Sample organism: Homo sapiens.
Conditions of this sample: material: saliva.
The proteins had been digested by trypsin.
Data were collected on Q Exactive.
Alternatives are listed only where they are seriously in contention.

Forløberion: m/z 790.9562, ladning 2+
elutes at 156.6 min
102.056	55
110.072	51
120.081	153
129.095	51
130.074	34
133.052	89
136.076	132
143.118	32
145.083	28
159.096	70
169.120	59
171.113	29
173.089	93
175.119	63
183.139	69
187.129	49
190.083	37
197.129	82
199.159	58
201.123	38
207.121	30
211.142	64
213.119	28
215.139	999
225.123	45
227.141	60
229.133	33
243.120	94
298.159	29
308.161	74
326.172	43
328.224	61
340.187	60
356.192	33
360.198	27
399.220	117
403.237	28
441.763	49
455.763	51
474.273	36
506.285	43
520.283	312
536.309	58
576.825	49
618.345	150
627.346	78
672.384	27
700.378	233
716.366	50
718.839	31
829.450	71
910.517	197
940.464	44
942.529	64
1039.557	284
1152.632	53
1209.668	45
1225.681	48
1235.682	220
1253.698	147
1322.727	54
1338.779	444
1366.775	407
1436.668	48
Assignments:
imm(E) 102.056
imm(F) 120.081
y2-H2O 197.129
internal PL 211.142
y2 215.139
b2-H2O 229.133
y3 328.224
internal EPL 340.187
b7 2+ 399.220
b8 2+ 455.763
b9 2+ 520.283
b10 2+ 576.825
b11-H2O 2+ 618.345
b11 2+ 627.346
a6 672.384
b6 700.378
b8 910.517
b9 1039.557
b11-H2O 1235.682
b11 1253.698
a12 1338.779
b12 1366.775
Matches: {"VFRAPEPLELTLPV": "firm, 99%"}
Modified residues: none | Formula: C75H121N17O20 | Theoretical neutral mass: 1579.8974 Da | Error: +0.3 ppm | Source protein: BPI fold-containing family B member 2 (BPIFB2, Q8N4F0) | Observed mass: 1579.898 Da | Termini: one end was not made by the enzyme | Residues whose order the peaks leave open: V1-E6, P13-V14